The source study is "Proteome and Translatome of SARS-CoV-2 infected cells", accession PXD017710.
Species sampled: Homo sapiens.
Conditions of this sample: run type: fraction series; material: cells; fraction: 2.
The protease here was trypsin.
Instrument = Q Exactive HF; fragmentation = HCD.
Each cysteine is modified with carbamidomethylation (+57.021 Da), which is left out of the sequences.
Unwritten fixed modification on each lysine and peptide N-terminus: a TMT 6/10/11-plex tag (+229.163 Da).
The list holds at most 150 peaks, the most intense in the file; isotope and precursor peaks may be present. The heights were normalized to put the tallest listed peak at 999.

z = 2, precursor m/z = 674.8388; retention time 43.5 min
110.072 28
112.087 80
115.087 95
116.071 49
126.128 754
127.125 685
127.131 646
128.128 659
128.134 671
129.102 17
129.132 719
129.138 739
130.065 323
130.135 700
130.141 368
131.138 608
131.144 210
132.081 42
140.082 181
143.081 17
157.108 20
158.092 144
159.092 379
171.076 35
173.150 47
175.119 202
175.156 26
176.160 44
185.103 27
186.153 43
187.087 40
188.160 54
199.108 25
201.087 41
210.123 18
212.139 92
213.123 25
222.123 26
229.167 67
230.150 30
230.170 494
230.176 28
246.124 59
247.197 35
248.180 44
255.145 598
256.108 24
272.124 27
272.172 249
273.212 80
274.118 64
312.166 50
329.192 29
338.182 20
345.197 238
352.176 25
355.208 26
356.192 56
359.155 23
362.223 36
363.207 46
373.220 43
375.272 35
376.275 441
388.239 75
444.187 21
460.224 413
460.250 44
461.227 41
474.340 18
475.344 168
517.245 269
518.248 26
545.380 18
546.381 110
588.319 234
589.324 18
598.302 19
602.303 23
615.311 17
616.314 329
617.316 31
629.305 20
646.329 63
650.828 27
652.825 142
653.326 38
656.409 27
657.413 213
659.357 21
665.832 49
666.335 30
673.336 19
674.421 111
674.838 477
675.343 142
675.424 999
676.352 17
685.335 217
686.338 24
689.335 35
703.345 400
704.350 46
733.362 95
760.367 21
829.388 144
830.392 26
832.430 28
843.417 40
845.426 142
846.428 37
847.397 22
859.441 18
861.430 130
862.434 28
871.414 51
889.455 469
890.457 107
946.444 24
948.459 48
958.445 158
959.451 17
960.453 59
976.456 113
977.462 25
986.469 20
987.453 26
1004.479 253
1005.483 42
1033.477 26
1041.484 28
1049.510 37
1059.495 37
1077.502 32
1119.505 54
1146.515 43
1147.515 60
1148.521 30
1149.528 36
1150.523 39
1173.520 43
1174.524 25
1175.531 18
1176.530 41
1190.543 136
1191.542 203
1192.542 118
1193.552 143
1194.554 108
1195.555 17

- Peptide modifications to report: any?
  Modifications to report: none.

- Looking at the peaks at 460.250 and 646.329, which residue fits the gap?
  Delta = 186.079; match: tryptophan (W) (residue mass 186.079).

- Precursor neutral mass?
  The neutral mass is 1347.663 Da, from (m/z − 1.00728) × 2.

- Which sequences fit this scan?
  - DDGVSWSTPR | very high, 99%

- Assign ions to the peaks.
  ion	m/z
reporter	126.128
reporter	129.138
reporter	129.132
reporter	130.135
reporter	127.125
reporter	128.134
reporter	128.128
reporter	127.131
reporter	131.138
y2-NH3+	255.145
tag ion	230.170
parent++	674.838
y8+	889.455
b2+	460.224
b5+	703.345
immonium W	159.092
reporter	130.141
b4+	616.314
b3+	517.245
y9+	1004.479
y2+	272.172
b1+	345.197
a4+	588.319
b5-H2O+	685.335
reporter	131.144
y1+	175.119
b7-H2O+	958.445
y1-NH3+	158.092
parent++ 13C	675.343
b7+	976.456
y8+ 13C	890.457
y6+	733.362
immonium R-NH3	112.087
internal SW	274.118
y5+	646.329
internal SW-CO	246.124
y3-NH3+	356.192
b6-H2O+	871.414
parent-H2O++	665.832
a7+	948.459
b5+ 13C	704.350
y4+	460.250
y3+	373.220
y9+ 13C	1005.483
b2+ 13C	461.227
a8+	1049.510
b8-H2O+	1059.495
b8+	1077.502
b4+ 13C	617.316
parent-H2O++ 13C	666.335
y7+	832.430
internal DGV	272.124
b3+ 13C	518.248
y9-NH3+	987.453
y3-H2O+	355.208
b7+ 13C	977.462
internal TP	199.108
internal SW-H2O	256.108
b5-H2O+ 13C	686.338
internal DGVS	359.155
y9-H2O+	986.469
y5-NH3+	629.305
y1-H2O+	157.108
b4-H2O+	598.302
a4+ 13C	589.324
b7-H2O+ 13C	959.451

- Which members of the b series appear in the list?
  b1, b2, b3, b4, b5, b7 and b8.

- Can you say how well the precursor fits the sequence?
  Calculated m/z: 674.8384; error: +0.6 ppm.

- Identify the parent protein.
  Sialidase-1 (NEU1, Q99519), residues 176 to 185.